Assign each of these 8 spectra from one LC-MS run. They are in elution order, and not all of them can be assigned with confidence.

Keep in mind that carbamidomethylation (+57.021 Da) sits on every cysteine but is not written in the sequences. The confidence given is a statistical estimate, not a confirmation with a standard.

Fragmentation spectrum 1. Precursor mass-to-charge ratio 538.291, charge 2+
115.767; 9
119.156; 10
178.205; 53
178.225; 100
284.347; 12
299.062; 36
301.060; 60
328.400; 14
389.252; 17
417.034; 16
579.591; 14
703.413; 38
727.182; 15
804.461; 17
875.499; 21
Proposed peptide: EAATSNLK[GG]K, probability 95%; else EAATSNLKK[GG], probability 5%
The peaks do not settle the modification site.
Chemical formula: C44H78N14O17; Backbone bonds with an ion: 4 of 8; Protein: Serine/threonine-protein phosphatase 2A 65 kDa regulatory subunit A alpha isoform (PPP2R1A, P30153); Protein positions: 460-468; Stretches of unproven order: E1-A2, S5-L7, K8-K9
Fragment annotation under the best match: 389.252 y2, 703.413 y5, 804.461 y6, 875.499 y7

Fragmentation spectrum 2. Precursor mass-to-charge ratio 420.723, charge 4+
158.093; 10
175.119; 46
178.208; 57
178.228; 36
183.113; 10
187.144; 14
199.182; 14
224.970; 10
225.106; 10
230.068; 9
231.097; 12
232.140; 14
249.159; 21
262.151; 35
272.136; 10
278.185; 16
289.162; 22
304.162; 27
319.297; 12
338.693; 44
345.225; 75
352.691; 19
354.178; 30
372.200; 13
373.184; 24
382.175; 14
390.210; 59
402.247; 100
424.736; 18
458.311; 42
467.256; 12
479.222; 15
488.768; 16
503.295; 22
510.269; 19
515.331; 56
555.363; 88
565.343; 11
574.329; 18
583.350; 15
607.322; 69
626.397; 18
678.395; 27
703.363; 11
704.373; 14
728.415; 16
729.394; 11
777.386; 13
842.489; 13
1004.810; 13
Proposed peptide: K[GG]SGKDFVTEALQSR, probability 60%; else KSGK[GG]DFVTEALQSR, probability 40%
The peaks do not settle the modification site.
Protein: Phosphomevalonate kinase (PMVK, Q15126); Protein positions: 19-32
Fragment annotation under the best match: 158.093 y1-17, 175.119 y1, 262.151 y2, 372.200 y3-18, 373.184 y3-17, 390.210 y3, 503.295 y4, 574.329 y5, 703.363 y6, 777.386 b6

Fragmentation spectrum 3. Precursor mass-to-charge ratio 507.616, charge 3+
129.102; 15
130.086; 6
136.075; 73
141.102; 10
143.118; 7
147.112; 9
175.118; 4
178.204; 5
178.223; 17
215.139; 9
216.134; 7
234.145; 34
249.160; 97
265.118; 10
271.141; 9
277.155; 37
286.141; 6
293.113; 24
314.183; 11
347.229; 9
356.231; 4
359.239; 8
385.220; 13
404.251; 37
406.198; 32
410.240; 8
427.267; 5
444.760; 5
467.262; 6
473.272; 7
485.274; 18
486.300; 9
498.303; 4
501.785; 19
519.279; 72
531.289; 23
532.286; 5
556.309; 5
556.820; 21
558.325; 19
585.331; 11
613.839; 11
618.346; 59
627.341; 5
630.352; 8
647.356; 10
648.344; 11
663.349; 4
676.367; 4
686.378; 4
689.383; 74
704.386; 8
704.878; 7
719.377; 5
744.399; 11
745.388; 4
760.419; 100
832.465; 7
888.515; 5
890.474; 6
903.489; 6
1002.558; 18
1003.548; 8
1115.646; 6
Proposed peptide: LYELK[GG]AAVDGLSK, probability 99%
Chemical formula: C68H113N17O22; Backbone bonds with an ion: 11 of 12; Protein: Aminoacyl tRNA synthase complex-interacting multifunctional protein 2 (AIMP2, Q13155); Protein positions: 66-78; Stretches of unproven order: L1-Y2
Fragment annotation: 129.102 y1-18, 130.086 y1-17, 136.075 immonium Y, 147.112 y1, 216.134 y2-18, 234.145 y2, 249.160 a2, 265.118 int. YE-28, 277.155 b2, 286.141 int. AVD, 293.113 int. YE, 314.183 int. K[GG]A, 347.229 y3, 356.231 int. LK[GG], 385.220 int. K[GG]AA, 404.251 y4, 406.198 b3, 427.267 int. LK[GG]A, 467.262 int. ELK[GG]-18, 485.274 int. ELK[GG], 498.303 int. LK[GG]AA, 501.785 b8(2+), 519.279 b4, 556.309 int. ELK[GG]A, 558.325 y10(2+), 613.839 y11-18(2+), 618.346 y6, 689.383 y7, 744.399 b5-17, 760.419 y8, 903.489 b7, 1002.558 b8, 1115.646 y10

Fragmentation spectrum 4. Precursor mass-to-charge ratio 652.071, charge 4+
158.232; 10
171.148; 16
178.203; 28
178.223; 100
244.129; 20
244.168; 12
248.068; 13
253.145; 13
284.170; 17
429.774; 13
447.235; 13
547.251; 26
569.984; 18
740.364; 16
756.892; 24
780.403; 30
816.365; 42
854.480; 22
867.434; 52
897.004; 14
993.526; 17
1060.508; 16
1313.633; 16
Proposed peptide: M[Oxidation]QSALK[GG]TFAVDETSVSGYIYHK, probability 60%
Fragment annotation: 244.129 int. VSG, 284.170 y2, 447.235 y3, 547.251 b5, 740.364 y13-18(2+), 780.403 y6, 867.434 y7

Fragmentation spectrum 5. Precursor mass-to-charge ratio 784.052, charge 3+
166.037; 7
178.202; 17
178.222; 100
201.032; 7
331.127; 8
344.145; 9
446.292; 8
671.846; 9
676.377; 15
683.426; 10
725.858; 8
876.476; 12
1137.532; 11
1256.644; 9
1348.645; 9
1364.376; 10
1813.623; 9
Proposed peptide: DDLSGADIK[GG]AICTEAGLM[Oxidation]ALR, probability 60%
Fragment annotation: 344.145 b3, 676.377 y6, 876.476 y8, 1137.532 y10

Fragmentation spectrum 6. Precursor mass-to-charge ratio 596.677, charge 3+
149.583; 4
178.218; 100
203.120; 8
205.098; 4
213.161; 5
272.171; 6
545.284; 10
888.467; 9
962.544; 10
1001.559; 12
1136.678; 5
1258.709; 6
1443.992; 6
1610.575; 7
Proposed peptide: FGIVLSAVITK[GG]SWPR, probability 90%
Chemical formula: C84H134N22O21; Backbone bonds with an ion: 6 of 14; Protein: E3 ubiquitin-protein ligase RNF213 (RNF213, Q63HN8); Protein positions: 1025-1039; Stretches of unproven order: F1-G2, I3-L5, S6-V8, T10-K11, S12-W13, P14-R15
Fragment annotation: 205.098 b2, 272.171 y2, 545.284 y4, 888.467 y6, 1001.559 y7, 1258.709 y10

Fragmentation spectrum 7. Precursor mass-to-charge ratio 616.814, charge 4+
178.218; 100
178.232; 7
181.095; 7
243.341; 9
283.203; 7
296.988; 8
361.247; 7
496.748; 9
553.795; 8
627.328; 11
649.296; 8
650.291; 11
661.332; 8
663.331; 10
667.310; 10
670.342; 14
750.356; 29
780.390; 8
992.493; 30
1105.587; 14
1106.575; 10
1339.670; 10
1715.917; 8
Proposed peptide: QPPSDAALTMLSFIK[GG]SNCTLR, probability 90%
Chemical formula: C105H174N30O34S2; Backbone bonds with an ion: 7 of 20; Protein: E3 ubiquitin-protein ligase RNF213 (RNF213, Q63HN8); Protein positions: 1719-1739; Stretches of unproven order: Q1-A7, T9-L11, S12-F13, N17-R21
Fragment annotation: 496.748 y7(2+), 649.296 b7-18, 661.332 y10-18(2+), 663.331 y5, 667.310 b7, 670.342 y10(2+), 750.356 y6, 780.390 b8, 992.493 y7, 1105.587 y8, 1339.670 y10

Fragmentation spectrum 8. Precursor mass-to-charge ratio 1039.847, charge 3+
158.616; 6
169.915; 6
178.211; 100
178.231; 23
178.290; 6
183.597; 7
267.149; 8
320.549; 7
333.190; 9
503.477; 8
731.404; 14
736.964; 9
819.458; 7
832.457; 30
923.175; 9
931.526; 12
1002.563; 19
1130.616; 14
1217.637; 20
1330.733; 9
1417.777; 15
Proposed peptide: FFENYNQSLEK[GG]WSLSQAVTGLIDTGR, probability 90%
Chemical formula: C139H209N37O45; Backbone bonds with an ion: 9 of 25; Protein: Superkiller complex protein 3 (SKIC3, Q6PGP7); Protein positions: 1316-1341; Stretches of unproven order: F1-W12, G20-D23, T24-R26
Fragment annotation: 267.149 a2, 333.190 y3, 731.404 y7, 832.457 y8, 931.526 y9, 1002.563 y10, 1130.616 y11, 1217.637 y12, 1330.733 y13, 1417.777 y14

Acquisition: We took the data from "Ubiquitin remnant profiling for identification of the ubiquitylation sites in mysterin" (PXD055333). organism=Homo sapiens. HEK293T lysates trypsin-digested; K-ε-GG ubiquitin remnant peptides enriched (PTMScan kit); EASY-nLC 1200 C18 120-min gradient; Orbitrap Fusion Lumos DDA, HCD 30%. Experimental condition: strain: HEK293T; material: cells; genotype: mysterin wild type overexpression; extract: K-ε-GG ubiquitin remnant peptide enrichment. Enzymatic digestion was performed using trypsin. The peptide ions were fragmented by HCD; the mass spectrometer was Orbitrap Fusion Lumos.